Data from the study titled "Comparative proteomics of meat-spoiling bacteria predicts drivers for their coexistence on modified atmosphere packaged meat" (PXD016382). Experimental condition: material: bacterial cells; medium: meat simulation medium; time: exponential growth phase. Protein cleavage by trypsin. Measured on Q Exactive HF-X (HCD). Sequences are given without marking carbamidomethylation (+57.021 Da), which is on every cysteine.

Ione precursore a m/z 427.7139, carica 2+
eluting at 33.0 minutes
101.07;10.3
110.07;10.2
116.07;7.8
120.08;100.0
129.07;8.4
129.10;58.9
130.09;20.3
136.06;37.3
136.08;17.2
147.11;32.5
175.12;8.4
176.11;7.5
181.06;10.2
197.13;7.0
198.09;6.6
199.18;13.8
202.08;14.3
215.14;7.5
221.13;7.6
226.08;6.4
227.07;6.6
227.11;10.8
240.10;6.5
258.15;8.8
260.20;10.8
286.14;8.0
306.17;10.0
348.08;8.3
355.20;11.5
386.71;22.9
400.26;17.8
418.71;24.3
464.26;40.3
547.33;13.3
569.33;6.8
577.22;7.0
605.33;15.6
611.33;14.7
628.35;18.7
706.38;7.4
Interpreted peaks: 147.11 = y1 +K | 260.20 = y2 +I | 464.26 = y4 +GM[+15.9949] | 611.33 = y5 +F | 306.17 = y5++ | 129.10 = y1-H2O | 130.09 = y1-NH3 | 400.26 = y4-CH4SO | 547.33 = y5-CH4SO | 226.08 = b2-H2O | 227.07 = b2-NH3 | 577.22 = b5-H2O | 101.07 = a1 | 418.71 = precursor-H2O++ | 120.08 = imm F
Suggested sequence: QDFGM[+15.9949]IK
Assignment confidence: very strong
Mods: oxidation on M5
Monoisotopic mass: 853.4004 Da
Share of listed intensity explained: 56%
Bond coverage: 4 of 6
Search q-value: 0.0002
Neutral mass: 853.413 Da
Order not fixed by the main ion series: Q1-D2, G4-M5